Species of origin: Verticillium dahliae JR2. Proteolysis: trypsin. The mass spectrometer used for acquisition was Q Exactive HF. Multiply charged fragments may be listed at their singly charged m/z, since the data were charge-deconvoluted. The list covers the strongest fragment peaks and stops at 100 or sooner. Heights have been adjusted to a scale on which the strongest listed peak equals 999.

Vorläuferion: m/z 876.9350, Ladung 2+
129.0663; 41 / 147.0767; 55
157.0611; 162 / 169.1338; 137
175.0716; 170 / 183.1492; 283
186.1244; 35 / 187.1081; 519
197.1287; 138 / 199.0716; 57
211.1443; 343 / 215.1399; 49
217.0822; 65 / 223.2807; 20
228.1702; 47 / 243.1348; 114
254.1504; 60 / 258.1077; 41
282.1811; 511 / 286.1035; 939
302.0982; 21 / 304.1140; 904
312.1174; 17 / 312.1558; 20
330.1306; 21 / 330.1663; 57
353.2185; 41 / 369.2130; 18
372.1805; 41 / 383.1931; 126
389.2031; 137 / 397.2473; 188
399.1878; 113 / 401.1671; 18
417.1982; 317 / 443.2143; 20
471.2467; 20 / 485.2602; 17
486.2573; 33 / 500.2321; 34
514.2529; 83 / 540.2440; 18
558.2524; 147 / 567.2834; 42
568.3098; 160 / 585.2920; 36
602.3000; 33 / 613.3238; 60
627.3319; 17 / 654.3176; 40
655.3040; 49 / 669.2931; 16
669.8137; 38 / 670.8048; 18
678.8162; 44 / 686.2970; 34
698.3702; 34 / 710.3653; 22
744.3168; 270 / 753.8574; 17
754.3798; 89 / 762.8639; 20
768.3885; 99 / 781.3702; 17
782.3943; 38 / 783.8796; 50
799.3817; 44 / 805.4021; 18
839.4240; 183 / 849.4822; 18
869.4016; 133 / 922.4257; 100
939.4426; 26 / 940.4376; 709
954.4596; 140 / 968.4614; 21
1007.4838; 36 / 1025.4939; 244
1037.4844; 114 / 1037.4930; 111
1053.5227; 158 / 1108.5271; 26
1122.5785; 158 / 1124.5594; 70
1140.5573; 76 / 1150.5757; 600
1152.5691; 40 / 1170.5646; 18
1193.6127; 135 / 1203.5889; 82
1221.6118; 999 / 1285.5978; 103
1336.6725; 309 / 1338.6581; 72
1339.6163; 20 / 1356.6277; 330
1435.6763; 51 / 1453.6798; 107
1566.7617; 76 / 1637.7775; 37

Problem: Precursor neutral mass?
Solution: 1751.855 Da; that is (m/z − 1.00728) times 2.

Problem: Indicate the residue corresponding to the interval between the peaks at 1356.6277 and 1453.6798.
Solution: The difference is 97.0521, which corresponds to proline (P), residue mass 97.0528.

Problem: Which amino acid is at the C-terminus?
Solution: Proline, i.e. P.

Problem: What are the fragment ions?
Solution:
mz,ion
147.08,a2
157.06,b2-H2O
169.13,int(PV-CO)
175.07,b2
183.15,int(LP-CO)
186.12,int(GK)
187.11,y2
197.13,int(PV)
199.07,int(SE-H2O)
211.14,int(LP)
215.14,int(EL-CO)
217.08,int(SE)
243.13,int(EL)
254.15,int(PVG)
282.18,y3-H2O
286.10,b3-H2O
302.10,int(GED)
304.11,b3
312.16,int(SEL-H2O)
330.17,int(SEL)
353.22,int(APLA)
383.19,int(PVGE)
389.20,a4
397.25,y4
399.19,b4-H2O
417.20,b4
486.26,a5
514.25,b5
568.31,int(PVGEGK)
613.32,b6
669.81,b14-H2O 2+
678.82,b14 2+
781.37,b8-H2O
783.88,b16 2+
799.38,b8
1140.56,y12
1152.57,b12-H2O
1170.56,b12
1221.61,y13-H2O
1285.60,b13
1336.67,y14
1339.62,b14-NH3
1356.63,b14
1435.68,b15-H2O
1453.68,b15
1566.76,b16

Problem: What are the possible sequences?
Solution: SSELPVGEGKGEDAPLAP - 99%

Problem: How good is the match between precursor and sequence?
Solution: Expected m/z 876.9362; deviation -1.3 ppm.

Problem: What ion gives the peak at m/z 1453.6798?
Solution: The identity of the m/z 1453.6798 peak is b15: the first 15 residues (SSELPVGEGKGEDAP), charge 1+.

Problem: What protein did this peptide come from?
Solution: O-acetylhomoserine aminocarboxypropyltransferase (BJF96_g5027, A0A2J8F474), residues 441 to 458.

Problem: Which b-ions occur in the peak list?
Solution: b2, b3, b4, b5, b6, b8, b12, b13, b14, b15 and b16.